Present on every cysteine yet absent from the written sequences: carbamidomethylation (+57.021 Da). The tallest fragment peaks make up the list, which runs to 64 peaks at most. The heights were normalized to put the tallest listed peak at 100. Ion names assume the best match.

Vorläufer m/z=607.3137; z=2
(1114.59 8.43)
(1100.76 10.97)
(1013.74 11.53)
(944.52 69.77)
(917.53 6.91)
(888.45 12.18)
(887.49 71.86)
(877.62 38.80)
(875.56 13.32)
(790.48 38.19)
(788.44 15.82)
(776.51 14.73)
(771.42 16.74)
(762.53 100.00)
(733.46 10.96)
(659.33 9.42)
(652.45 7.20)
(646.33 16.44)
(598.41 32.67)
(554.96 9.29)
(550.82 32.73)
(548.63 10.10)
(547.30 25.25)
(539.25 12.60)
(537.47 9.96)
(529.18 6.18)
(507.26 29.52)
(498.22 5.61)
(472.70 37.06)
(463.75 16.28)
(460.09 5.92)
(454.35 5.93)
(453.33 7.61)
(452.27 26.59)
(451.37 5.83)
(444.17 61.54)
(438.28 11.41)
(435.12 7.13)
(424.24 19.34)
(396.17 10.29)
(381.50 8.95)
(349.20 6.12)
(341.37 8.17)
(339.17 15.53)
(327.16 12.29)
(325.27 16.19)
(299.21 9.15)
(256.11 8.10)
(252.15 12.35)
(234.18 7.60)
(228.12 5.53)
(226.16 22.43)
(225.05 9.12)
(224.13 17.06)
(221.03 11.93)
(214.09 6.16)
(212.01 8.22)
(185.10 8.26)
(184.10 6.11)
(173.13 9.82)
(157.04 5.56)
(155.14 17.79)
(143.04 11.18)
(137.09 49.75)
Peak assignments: {"b2": 157.04, "y1": 185.10, "b3-H2O": 252.15, "a4": 299.21, "b4": 327.16, "b5": 424.24, "y8 2+": 444.17, "y9 2+": 472.70, "y4": 547.30, "precursor-H2O 2+": 598.41, "y5": 646.33, "y6": 733.46, "y7": 790.48, "y8": 887.49, "y8 13C": 888.45, "y9": 944.52, "y11": 1114.59}
Candidate peptides:
1. VGIGPGSVCTTR(+10) (confidence 99%)
Mods: a heavy SILAC label on R12
Monoisotopic mass: 1212.6160 Da
Precursor mass error: -2.6 ppm
Matched intensity: 39%
Backbone bonds with an ion: 9 of 11
From protein: GMP reductase 2 (GMPR2, Q9P2T1)
Precursor neutral mass: 1212.613 Da

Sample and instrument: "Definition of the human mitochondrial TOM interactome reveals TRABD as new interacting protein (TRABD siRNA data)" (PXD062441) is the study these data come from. The sample originates from Homo sapiens. Sample details: strain: HEK293 Flp-In T-REx; material: whole cell lysate; medium: SILAC DMEM high glucose with 10% dialyzed FBS; time: 72 h after siRNA transfection; silac mix: TRABD siRNA versus non-targeting siRNA. Protease for the digest: trypsin. Instrument: Orbitrap Ascend, HCD. Fragment masses are of low resolution, good to about 0.5 m/z.